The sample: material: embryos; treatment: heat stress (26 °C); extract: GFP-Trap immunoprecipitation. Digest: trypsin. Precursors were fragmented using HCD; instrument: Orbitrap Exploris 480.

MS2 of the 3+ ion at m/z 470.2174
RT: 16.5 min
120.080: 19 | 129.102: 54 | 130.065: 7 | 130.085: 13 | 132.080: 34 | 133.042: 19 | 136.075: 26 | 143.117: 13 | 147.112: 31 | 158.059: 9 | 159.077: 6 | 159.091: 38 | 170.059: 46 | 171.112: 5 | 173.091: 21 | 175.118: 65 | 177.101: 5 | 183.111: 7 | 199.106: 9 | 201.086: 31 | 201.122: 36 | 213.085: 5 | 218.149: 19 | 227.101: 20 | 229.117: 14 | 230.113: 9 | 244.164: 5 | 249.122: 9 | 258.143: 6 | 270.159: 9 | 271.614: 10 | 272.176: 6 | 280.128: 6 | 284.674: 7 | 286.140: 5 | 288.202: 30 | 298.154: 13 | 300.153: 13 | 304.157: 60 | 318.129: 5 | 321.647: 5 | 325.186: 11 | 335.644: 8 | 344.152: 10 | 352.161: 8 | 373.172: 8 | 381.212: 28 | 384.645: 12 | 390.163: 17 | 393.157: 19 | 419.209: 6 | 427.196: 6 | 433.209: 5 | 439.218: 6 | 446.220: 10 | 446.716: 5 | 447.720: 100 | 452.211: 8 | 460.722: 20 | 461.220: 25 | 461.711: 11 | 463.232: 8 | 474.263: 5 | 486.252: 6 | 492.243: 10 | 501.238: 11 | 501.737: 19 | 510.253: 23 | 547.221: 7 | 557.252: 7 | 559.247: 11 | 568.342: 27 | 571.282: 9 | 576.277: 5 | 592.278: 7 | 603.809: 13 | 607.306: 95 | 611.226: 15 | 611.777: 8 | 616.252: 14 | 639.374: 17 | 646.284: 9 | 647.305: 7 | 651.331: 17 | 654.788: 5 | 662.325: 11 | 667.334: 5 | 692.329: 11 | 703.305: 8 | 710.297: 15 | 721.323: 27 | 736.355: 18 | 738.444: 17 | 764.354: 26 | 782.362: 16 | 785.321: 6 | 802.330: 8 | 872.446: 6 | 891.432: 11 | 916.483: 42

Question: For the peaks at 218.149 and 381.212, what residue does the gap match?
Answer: The distance between the peaks is 163.063, which fits the residue mass of tyrosine (Y), 163.063.

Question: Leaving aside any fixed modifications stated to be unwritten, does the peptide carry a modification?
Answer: No, none to report.

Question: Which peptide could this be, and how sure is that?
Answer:
1. WKEDQDPEYAK	0.99

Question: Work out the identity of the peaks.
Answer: 607.31 [y5], 304.16 [y5++], 129.10 [y1-H2O], 159.09 [Imm-W], 201.12 [y2-NH3], 147.11 [y1], 381.21 [y3], 136.08 [Imm-Y], 510.25 [y4], 218.15 [y2], 393.16 [b6-NH3++], 390.16 [int PEY], 130.09 [y1-NH3], 298.15 [b2-NH3], 559.25 [b4], 344.15 [b5++], 492.24 [y4-H2O], 271.61 [b4-NH3++], 611.78 [y10++], 373.17 [int KED], 802.33 [b6], 335.64 [b5-NH3++], 280.13 [b4++], 427.20 [b3-NH3]

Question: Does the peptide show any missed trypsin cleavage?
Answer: It contains 1, located after K2.

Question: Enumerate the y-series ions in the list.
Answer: y1, y2, y3, y4, y5 and y10.

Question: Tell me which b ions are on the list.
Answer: b4, b5 and b6.